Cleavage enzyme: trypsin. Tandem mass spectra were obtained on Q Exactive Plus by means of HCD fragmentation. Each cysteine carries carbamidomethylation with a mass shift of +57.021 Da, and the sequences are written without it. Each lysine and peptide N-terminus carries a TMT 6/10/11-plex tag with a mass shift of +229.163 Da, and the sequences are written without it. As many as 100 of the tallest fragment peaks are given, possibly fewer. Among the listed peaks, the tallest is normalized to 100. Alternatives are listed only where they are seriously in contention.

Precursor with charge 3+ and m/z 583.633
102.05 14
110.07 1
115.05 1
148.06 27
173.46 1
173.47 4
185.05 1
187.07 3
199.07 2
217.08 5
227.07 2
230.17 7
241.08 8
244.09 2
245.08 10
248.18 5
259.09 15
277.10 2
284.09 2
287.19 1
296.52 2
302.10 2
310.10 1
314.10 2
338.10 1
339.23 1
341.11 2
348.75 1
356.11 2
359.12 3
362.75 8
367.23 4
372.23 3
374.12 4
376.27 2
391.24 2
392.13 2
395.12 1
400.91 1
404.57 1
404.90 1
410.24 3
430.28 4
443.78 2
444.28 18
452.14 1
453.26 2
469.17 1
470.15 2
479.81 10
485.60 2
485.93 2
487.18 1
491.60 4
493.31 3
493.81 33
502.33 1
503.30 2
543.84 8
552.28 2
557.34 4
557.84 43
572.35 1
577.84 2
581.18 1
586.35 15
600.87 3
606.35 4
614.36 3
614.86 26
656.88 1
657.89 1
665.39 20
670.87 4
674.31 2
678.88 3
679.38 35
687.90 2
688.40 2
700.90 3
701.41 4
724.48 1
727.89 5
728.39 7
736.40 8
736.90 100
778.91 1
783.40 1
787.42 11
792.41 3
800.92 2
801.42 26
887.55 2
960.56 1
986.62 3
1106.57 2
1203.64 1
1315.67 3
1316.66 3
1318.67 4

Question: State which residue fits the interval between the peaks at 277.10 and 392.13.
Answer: The gap comes to 115.03. The residue that fits is aspartate (D), residue mass 115.03.

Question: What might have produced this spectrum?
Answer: HKYVQGGEDEE
How sure: 0.99

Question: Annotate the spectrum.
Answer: 736.90 -> b9^2, 557.84 -> b5^2, 679.38 -> b8^2, 493.81 -> b4^2, 148.06 -> y1, 614.86 -> b7^2, 801.42 -> b10^2, 444.28 -> b3^2, 586.35 -> b6^2, 259.09 -> y2-18, 102.05 -> E immonium, 245.08 -> int(ED), 362.75 -> b2^2, 728.39 -> b9-17^2, 230.17 -> cleaved tag, 727.89 -> b9-18^2, 217.08 -> int(ED-28), 670.87 -> b8-17^2, 374.12 -> y3-18, 367.23 -> b1, 606.35 -> b7-17^2, 359.12 -> int(GGED), 792.41 -> b10-18^2, 187.07 -> int(GE), 986.62 -> b4, 227.07 -> int(ED-18), 244.09 -> int(GGE), 277.10 -> y2, 577.84 -> b6-17^2, 302.10 -> int(GED), 284.09 -> int(GED-18), 887.55 -> b3, 392.13 -> y3, 115.05 -> int(GG), 724.48 -> b2, 339.23 -> a1, 110.07 -> H immonium